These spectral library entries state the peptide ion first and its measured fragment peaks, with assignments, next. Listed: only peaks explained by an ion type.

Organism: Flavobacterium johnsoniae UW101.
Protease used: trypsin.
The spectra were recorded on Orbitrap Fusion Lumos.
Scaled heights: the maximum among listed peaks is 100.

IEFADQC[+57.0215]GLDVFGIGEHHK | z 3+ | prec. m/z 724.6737
[
215.138 <100> (a2)
243.133 <84> (b2)
266.159 <24> (y2-H2O)
284.170 <38> (y2)
390.198 <23> (b3)
421.229 <33> (y3)
607.292 <70> (y5)
720.371 <35> (y6)
777.399 <51> (y7)
924.464 <63> (y8)
1023.533 <32> (y9)
1138.550 <39> (y10)
1308.653 <36> (y12)
]
Conf.: 99%

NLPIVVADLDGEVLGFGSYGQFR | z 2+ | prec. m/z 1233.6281
[
171.148 <5> (int(VV-CO))
175.118 <14> (y1)
183.148 <54> (int(LP-CO))
199.143 <4> (int(VV))
200.138 <35> (a2)
211.143 <85> (int(LP))
228.133 <17> (b2)
286.138 <6> (int(VAD))
308.159 <5> (b3-NH3)
310.211 <100> (int(PIV))
322.186 <9> (y2)
325.186 <43> (b3)
385.206 <6> (int(VVAD))
399.222 <4> (int(VADL))
409.279 <25> (int(PIVV))
415.181 <5> (int(ADLD))
421.243 <7> (b4-NH3)
423.294 <4> (int(LPIV))
438.269 <14> (b4)
480.316 <9> (int(PIVVA))
507.265 <14> (y4)
509.342 <8> (a5)
520.310 <8> (b5-NH3)
537.337 <16> (b5)
595.343 <21> (int(PIVVAD))
619.377 <4> (b6-NH3)
636.404 <7> (b6)
670.327 <11> (y5)
707.442 <4> (b7)
757.357 <11> (y6)
797.354 <4> (y7-NH3)
814.380 <37> (y7)
961.446 <19> (y8)
1001.443 <8> (y9-NH3)
1018.467 <83> (y9)
1131.551 <54> (y10)
1230.618 <40> (y11)
1359.663 <10> (y12)
1398.665 <5> (y13-H2O)
1416.680 <95> (y13)
1514.688 <5> (y14-NH3)
1531.704 <35> (y14)
1644.788 <35> (y15)
1759.813 <25> (y16)
1830.849 <43> (y17)
1929.915 <22> (y18)
]
Conf.: 99%

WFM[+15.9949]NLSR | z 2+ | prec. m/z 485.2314
[
120.080 <8> (F immonium)
159.091 <80> (W immonium)
175.118 <14> (y1)
245.123 <4> (y2-NH3)
262.150 <12> (y2)
306.159 <24> (a2)
334.154 <3> (b2)
358.210 <5> (y3-NH3)
360.194 <4> (y6-CH4SO^2)
375.233 <8> (y3)
392.193 <2> (y6^2)
417.190 <6> (b3-CH4SO)
472.249 <7> (y4-NH3)
476.719 <7> (prec-NH3^2)
481.189 <3> (b3)
489.276 <36> (y4)
572.312 <77> (y5-CH4SO)
636.310 <42> (y5)
719.379 <100> (y6-CH4SO)
766.357 <3> (y6-NH3)
783.377 <45> (y6)
]
Conf.: 99%

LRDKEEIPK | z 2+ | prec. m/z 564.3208
[
129.101 <18> (y1-H2O)
147.112 <10> (y1)
226.153 <18> (y2-H2O)
244.164 <100> (y2)
357.248 <5> (y3)
442.741 <4> (b7^2)
555.313 <7> (prec-H2O^2)
624.339 <3> (b5-H2O)
642.352 <3> (b5)
743.404 <4> (a6)
771.394 <63> (b6)
856.482 <32> (a7)
884.477 <77> (b7)
]
Conf.: 99%

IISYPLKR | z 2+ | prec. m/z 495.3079
[
136.075 <3> (Y immonium)
175.118 <10> (y1)
199.179 <42> (a2)
201.122 <2> (int(IS))
223.107 <4> (int(SY-CO))
227.174 <11> (b2)
251.102 <1> (int(SY))
257.178 <3> (y4^2)
286.186 <2> (y2-NH3)
296.195 <4> (b3-H2O)
303.213 <1> (y2)
314.206 <4> (b3)
338.709 <2> (y5^2)
339.237 <2> (int(PLK))
382.225 <2> (y6^2)
416.296 <2> (y3)
438.767 <4> (y7^2)
513.348 <26> (y4)
676.410 <9> (y5)
745.432 <1> (y6-H2O)
746.412 <18> (y6-NH3)
763.442 <100> (y6)
876.524 <11> (y7)
]
Conf.: 99%